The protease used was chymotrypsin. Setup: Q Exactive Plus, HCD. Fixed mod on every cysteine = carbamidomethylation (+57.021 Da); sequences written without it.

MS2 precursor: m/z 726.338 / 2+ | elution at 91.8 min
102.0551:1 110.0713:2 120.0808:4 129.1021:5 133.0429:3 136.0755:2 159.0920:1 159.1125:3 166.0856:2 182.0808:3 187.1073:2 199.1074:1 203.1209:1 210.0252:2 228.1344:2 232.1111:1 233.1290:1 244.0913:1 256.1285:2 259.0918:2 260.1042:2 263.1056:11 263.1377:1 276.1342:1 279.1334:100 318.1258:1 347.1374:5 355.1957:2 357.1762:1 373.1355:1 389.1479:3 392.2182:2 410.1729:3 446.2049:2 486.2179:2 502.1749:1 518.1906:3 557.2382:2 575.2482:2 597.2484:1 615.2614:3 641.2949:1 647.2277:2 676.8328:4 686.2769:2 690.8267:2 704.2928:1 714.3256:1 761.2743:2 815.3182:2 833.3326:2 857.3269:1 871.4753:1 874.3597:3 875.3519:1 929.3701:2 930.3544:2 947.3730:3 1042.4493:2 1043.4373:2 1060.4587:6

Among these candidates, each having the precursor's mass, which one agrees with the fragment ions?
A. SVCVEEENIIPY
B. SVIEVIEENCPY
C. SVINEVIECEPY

The answer is A. Count the b and y ions that match: 11 for A, 3 for B and 3 for C.

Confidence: secure
Matched peaks: 102.0551 (E immonium); 133.0429 (C(cam) immonium); 136.0755 (Y immonium); 159.1125 (a2); 182.0808 (y1); 187.1073 (b2); 228.1344 (internal-NI); 232.1111 (internal-VC-CO); 244.0913 (internal-EN); 259.0918 (internal-EE); 260.1042 (internal-VC); 279.1334 (y2); 347.1374 (b3); 357.1762 (internal-ENI); 373.1355 (internal-EEN); 389.1479 (internal-CVE); 392.2182 (y3); 446.2049 (b4); 486.2179 (internal-EENI); 502.1749 (internal-EEEN); 518.1906 (internal-CVEE); 557.2382 (b5-H2O); 575.2482 (b5); 686.2769 (b6-H2O); 704.2928 (b6); 815.3182 (b7-H2O); 833.3326 (b7); 929.3701 (b8-H2O); 930.3544 (b8-NH3); 947.3730 (b8); 1042.4493 (b9-H2O); 1043.4373 (b9-NH3); 1060.4587 (b9)